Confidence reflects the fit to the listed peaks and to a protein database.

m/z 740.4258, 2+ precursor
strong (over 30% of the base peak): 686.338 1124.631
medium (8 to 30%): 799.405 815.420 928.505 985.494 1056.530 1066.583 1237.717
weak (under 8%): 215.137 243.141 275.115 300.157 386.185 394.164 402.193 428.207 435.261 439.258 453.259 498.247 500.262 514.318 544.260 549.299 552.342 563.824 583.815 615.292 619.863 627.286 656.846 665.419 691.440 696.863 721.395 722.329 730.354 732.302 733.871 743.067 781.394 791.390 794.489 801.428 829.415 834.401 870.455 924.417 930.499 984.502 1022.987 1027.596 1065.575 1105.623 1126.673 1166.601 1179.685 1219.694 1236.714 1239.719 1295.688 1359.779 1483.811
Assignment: ELLPVLEPVAQSGK (moderate)
Assigned peaks: 215.137 -> a2+; 402.193 -> y4-NH3+; 435.261 -> b4-H2O+; 439.258 -> int. PVLE; 552.342 -> b5+; 665.419 -> b6+; 815.420 -> y8+; 928.505 -> y9+; 1027.596 -> y10+; 1124.631 -> y11+; 1219.694 -> y12-H2O+; 1237.717 -> y12+

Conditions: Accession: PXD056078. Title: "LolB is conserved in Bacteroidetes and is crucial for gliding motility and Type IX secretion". Biological source: Flavobacterium johnsoniae. Digestion was done with trypsin. Measured on timsTOF Pro.